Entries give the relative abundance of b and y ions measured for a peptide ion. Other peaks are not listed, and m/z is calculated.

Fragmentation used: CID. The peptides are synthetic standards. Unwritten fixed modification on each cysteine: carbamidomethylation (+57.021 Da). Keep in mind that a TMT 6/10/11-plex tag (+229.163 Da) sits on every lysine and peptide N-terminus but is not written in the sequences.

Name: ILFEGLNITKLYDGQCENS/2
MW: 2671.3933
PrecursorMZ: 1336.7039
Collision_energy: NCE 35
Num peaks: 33
456.3383 7 b2
509.1660 1 y4
603.4067 6 b3
694.2461 2 y6
732.4493 17 b4
789.4708 8 b5
794.4974 5 b10^2
809.2730 2 y7
851.0394 10 b11^2
902.5549 11 b6
932.5710 12 b12^2
972.3364 6 y8
990.0845 100 b13^2
1016.5978 12 b7
1018.5953 4 b14^2
1082.6245 19 b15^2
1085.4204 6 y9
1109.0385 1 y17^2
1129.6819 14 b8
1162.6399 9 b16^2
1227.1611 26 b17^2
1230.7295 7 b9
1284.1826 24 b18^2
1442.6783 11 y10
1543.7260 17 y11
1587.9874 17 b10
1656.8101 9 y12
1701.0715 18 b11
1770.8530 10 y13
1864.1349 12 b12
1883.9370 3 y14
1940.9585 17 y15
1979.1617 22 b13

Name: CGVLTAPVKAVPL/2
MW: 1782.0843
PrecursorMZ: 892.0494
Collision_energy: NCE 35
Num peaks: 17
390.2009 1 b1
447.2223 1 b2
546.2907 4 b3
659.3748 3 b4
692.9230 7 b9^2
728.4415 29 b10^2
756.5181 2 y5
760.4225 4 b5
777.9757 100 b11^2
826.5021 2 b12^2
831.4596 7 b6
952.6393 7 y7
1023.6764 3 y8
1124.7241 3 y9
1237.8081 4 y10
1393.8979 1 y12
1554.9442 2 b11

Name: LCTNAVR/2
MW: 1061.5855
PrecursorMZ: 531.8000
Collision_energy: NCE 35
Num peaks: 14
175.1190 42 y1
230.1373 35 y4^2
274.1874 4 y2
343.2543 24 b1
345.2245 8 y3
360.6765 3 y6^2
459.2674 10 y4
503.2849 24 b2
560.3151 13 y5
604.3326 9 b3
718.3755 40 b4
720.3458 54 y6
789.4127 100 b5
888.4811 85 b6

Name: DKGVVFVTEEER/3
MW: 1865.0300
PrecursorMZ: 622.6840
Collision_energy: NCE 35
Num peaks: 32
175.1190 4 y1
304.1616 22 y2
345.1971 21 b1
351.7312 9 b2^2
380.2419 20 b3^2
429.7761 61 b4^2
433.2041 20 y3
455.2193 1 y7^2
479.3103 68 b5^2
504.7535 1 y8^2
552.8445 78 b6^2
554.2877 4 y9^2
562.2467 9 y4
582.7984 1 y10^2
602.3787 100 b7^2
652.9026 33 b8^2
663.2944 30 y5
702.4550 3 b2
717.4238 57 b9^2
759.4765 3 b3
761.4274 56 y11^2
762.3629 38 y6
781.9451 54 b10^2
846.4664 56 b11^2
858.5449 8 b4
909.4312 36 y7
957.6133 9 b5
1008.4996 24 y8
1104.6818 4 b6
1107.5681 3 y9
1164.5895 5 y10
1203.7501 4 b7

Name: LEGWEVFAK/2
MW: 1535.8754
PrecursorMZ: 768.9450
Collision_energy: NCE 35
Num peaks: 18
343.2543 38 b1
376.2757 67 y1
411.7498 4 y5^2
447.3128 40 y2
472.2969 50 b2
504.7894 2 y6^2
529.3184 21 b3
594.3813 72 y3
693.4497 75 y4
715.3976 44 b4
822.4922 58 y5
844.4402 99 b5
943.5087 75 b6
1008.5716 28 y6
1065.5930 100 y7
1090.5770 46 b7
1161.6141 55 b8
1194.6356 59 y8

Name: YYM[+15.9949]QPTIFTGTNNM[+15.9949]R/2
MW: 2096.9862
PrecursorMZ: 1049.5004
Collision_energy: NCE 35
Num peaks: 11
393.2336 33 b1
556.2969 33 b2
703.3323 33 b3
708.3093 17 y6
809.3571 17 y7
831.3909 67 b4
956.4254 50 y8
1142.5753 50 b7
1267.6100 100 y11
1289.6438 33 b8
1395.6686 17 y12

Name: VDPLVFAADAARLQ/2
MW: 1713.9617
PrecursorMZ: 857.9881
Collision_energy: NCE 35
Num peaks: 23
329.2386 8 b1
372.7036 2 y7^2
444.2656 75 b2
541.3184 4 b3
558.3358 36 y5
654.4024 8 b4
673.3628 3 y6
728.4115 23 b12^2
744.3999 4 y7
753.4708 17 b5
784.9536 17 b13^2
815.4370 6 y8
900.5392 7 b6
962.5054 17 y9
971.5764 5 b7
1042.6134 4 b8
1061.5739 6 y10
1157.6404 28 b9
1174.6578 1 y11
1228.6775 2 b10
1271.7107 100 y12
1299.7146 2 b11
1386.7375 11 y13

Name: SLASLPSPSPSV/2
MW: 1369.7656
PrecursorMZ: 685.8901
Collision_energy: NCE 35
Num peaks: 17
302.1711 34 y3
317.2022 1 b1
389.2031 1 y4
430.2863 2 b2
486.2558 58 y5
501.3234 6 b3
573.2878 2 y6
588.3555 13 b4
670.3406 93 y7
701.4395 100 b5
783.4247 8 y8
798.4922 2 b6
870.4567 5 y9
885.5243 78 b7
941.4938 2 y10
1054.5779 2 y11
1069.6091 45 b9